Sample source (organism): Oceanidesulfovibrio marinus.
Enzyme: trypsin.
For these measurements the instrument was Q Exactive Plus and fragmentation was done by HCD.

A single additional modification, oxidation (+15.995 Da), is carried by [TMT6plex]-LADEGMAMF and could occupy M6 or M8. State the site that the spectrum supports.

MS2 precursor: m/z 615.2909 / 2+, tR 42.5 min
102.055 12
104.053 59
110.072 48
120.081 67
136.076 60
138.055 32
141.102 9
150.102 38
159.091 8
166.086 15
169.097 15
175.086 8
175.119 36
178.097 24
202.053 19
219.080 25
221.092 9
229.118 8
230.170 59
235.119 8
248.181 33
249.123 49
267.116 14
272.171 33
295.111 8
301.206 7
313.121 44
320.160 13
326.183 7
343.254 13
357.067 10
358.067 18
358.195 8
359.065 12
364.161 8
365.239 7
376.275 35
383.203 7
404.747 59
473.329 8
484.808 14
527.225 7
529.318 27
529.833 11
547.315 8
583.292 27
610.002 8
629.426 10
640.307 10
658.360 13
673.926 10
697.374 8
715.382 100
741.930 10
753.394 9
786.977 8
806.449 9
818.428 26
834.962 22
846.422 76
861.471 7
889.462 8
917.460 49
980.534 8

The assignment to M8 agrees with y(2) at 313.121, b(6) at 846.422 and b(7) at 917.460, while the assignment to M6 does not. The site of modification is M8; the peptide is [TMT6plex]-LADEGMAM[Oxidation]F.

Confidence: confident, 99%
Ions assigned: 715.382 = b(5), 846.422 = b(6), 120.081 = imm. F, 104.053 = imm. M, 230.170 = intact tag, 249.123 = y(2)-CH4SO, 917.460 = b(7), 313.121 = y(2), 583.292 = p-CH4SO^2+, 529.318 = b(3), 818.428 = a(6), 166.086 = y(1), 320.160 = y(3)-CH4SO, 658.360 = b(4), 343.254 = b(1), 102.055 = imm. E, 697.374 = b(5)-H2O, 295.111 = y(2)-H2O, 889.462 = a(7)